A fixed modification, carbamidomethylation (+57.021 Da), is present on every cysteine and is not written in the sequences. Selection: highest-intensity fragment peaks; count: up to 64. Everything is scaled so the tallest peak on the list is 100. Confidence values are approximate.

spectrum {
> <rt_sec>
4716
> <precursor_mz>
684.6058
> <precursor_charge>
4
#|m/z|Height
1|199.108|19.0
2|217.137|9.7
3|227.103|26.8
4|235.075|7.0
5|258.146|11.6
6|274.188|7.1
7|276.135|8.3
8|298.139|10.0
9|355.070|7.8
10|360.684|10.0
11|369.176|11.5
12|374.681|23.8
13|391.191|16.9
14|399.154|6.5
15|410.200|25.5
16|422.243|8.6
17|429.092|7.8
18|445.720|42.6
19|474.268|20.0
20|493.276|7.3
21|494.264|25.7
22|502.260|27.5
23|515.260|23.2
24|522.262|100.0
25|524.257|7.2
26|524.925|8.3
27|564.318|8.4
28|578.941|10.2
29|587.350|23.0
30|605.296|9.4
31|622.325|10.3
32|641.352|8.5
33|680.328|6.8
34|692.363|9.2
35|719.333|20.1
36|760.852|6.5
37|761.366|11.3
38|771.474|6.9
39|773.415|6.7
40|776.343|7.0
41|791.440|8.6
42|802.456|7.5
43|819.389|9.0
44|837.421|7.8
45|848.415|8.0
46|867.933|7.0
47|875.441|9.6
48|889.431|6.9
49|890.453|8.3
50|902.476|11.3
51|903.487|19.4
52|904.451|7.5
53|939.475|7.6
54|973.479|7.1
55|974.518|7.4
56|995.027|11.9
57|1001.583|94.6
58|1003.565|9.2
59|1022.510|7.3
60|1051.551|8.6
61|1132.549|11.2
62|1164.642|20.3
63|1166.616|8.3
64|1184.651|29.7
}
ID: RMPHPEAAILGCTHYPLVQAAFQK
Confidence in the match: 99%
Mods: only the fixed ones
Elemental formula: C123H191N35O32S2
Theoretical neutral mass: 2734.3836 Da
Bonds covered: 12 of 23
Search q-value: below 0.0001
Protein's organism: Paracoccus denitrificans
Fragment matches:
199.108  int. PE-CO
227.103  int. PE
258.146  y2-NH3
276.135  int. FQ
298.139  int. PEA
369.176  int. PEAA
374.681  b6^2+
410.200  b7^2+
422.243  y3
445.720  b8^2+
493.276  y4
494.264  a4
502.260  b9^2+
522.262  b4
564.318  y5
578.941  b15^3+
692.363  y6
791.440  y7
819.389  b7
1001.583  y9
1022.510  b18^2+
1164.642  y10

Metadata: The specimen is from Paracoccus denitrificans PD1222. Experimental condition: strain: PD1222; material: cells; time: mid-exponential phase; extract: SDS lysate, tryptic peptides (SP3). The sample was digested using trypsin. Tandem mass spectra were obtained on Q Exactive.